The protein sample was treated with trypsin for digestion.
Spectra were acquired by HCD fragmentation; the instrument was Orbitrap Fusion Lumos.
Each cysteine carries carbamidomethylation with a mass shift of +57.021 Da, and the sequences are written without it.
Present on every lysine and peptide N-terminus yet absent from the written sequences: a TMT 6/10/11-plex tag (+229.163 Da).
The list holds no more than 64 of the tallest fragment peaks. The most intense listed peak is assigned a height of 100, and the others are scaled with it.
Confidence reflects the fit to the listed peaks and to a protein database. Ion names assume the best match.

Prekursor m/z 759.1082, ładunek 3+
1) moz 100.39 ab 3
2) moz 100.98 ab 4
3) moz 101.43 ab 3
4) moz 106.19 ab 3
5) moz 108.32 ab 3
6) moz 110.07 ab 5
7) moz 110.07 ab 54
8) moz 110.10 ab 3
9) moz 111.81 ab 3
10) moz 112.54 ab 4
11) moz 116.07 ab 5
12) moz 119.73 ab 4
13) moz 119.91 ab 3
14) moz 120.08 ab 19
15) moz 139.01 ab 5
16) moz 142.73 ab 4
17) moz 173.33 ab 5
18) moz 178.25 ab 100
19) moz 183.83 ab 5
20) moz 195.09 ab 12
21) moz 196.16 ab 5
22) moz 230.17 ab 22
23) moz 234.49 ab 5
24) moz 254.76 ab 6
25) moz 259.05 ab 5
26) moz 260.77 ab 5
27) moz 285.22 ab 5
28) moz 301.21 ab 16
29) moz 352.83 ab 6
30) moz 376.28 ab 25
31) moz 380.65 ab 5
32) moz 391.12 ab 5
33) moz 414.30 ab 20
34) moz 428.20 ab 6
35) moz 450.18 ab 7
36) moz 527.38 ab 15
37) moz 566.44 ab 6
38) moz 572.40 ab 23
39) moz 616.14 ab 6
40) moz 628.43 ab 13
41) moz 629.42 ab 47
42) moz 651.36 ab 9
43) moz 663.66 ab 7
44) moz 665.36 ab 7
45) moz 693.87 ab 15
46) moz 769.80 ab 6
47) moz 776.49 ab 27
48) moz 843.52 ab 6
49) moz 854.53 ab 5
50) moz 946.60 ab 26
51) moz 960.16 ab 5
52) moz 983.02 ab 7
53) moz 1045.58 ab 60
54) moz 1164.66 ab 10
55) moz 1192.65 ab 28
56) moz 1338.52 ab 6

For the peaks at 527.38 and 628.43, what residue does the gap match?
Spacing 101.05 -> threonine (T), residue mass 101.05.

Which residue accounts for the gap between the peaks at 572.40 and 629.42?
The spacing of 57.02 matches glycine (G), whose residue mass is 57.02.

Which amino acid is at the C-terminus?
K = lysine.

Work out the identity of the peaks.
110.07 -> Imm-H; 120.08 -> Imm-F; 195.09 -> int. HG; 230.17 -> whole tag; 301.21 -> b1; 376.28 -> y1; 414.30 -> b2; 527.38 -> b3; 572.40 -> y3; 628.43 -> b4; 629.42 -> y4; 665.36 -> b11^2; 693.87 -> b12^2; 776.49 -> y5; 843.52 -> b7; 946.60 -> y7; 1045.58 -> b9; 1164.66 -> a10; 1192.65 -> b10

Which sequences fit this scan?
AILTTGGSDFHGLFGPVK
Match confidence: 99%

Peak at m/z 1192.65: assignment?
Ion: b10. m/z: 1192.65. Corresponds to the first 10 residues (AILTTGGSDF), charge 1+.

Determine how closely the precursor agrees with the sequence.
Compared with the calculated m/z (759.0999), the error amounts to +11.0 ppm.

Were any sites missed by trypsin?
No, none.

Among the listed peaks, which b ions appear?
b1, b2, b3, b4, b7, b9, b10, b11 and b12.